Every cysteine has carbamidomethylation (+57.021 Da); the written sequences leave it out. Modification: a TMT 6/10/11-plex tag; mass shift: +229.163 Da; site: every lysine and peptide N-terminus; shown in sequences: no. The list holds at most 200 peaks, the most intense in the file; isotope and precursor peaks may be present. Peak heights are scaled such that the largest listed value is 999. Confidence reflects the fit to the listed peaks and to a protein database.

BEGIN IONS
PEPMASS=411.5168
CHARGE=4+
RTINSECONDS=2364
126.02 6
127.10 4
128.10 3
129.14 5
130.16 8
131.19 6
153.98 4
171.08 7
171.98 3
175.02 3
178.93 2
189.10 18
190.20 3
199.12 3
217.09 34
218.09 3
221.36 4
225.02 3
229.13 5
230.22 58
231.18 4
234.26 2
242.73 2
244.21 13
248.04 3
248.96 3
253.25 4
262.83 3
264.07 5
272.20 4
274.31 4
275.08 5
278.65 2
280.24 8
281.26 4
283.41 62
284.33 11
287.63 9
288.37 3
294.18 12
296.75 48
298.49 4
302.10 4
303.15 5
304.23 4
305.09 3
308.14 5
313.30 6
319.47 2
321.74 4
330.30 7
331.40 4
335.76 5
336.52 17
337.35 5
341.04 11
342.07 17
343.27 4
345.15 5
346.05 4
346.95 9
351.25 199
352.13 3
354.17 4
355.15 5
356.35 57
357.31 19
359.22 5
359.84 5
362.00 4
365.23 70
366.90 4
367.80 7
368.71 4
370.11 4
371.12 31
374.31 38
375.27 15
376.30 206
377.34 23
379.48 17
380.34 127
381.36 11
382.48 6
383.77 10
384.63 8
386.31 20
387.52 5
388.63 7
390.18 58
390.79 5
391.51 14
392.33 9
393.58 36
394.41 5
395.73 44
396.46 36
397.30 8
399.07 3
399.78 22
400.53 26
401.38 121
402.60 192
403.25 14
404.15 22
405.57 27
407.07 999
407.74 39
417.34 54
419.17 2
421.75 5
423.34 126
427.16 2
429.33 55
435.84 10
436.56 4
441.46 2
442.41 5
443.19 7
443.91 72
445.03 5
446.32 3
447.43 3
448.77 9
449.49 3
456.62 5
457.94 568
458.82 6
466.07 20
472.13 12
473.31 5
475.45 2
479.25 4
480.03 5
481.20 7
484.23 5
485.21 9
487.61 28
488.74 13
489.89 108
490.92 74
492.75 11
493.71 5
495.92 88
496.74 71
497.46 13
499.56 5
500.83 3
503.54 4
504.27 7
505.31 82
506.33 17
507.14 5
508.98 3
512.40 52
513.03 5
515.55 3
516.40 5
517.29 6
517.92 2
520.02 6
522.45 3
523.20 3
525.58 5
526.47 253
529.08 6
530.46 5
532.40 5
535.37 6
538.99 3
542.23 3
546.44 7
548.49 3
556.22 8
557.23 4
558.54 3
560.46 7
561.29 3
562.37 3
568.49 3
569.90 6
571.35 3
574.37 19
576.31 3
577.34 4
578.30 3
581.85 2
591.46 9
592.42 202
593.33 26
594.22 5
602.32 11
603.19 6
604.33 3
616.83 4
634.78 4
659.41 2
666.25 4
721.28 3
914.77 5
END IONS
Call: KLTIHSEK
Estimated confidence: secure
Modified residues: only the fixed ones; Backbone bonds with an ion: 5 of 7; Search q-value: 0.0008; From protein: Protein aurora borealis (BORA, Q6PGQ7); Position in protein: 142-149; Species: Homo sapiens; Precursor neutral mass: 1642.038 Da
Interpreted peaks:
mz,ion
296.75,y3²⁺
351.25,b2²⁺ or b5³⁺
365.23,y4²⁺
376.30,y1
377.34,y1 M+1
380.34,b6³⁺
401.38,b3²⁺
407.07,p-H2O⁴⁺
423.34,b7³⁺
457.94,b4²⁺
505.31,y2
506.33,y2 M+1
526.47,b5²⁺
592.42,y3
593.33,y3 M+1

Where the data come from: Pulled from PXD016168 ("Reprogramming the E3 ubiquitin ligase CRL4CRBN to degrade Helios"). Biological source: Homo sapiens. Experimental condition: run type: fraction series; strain: Jurkat; material: cells; health: T-cell acute lymphoblastic leukemia cell line; time: 4 hours; tmt channels: vehicle (DMSO) x3, ALV1 1 µM, ALV2 1 µM; fraction: 13. The proteins were cleaved with trypsin. Peptides were fragmented with CID and the spectra were recorded on Orbitrap Fusion Lumos. Expect fragment mass errors of up to 0.5 m/z.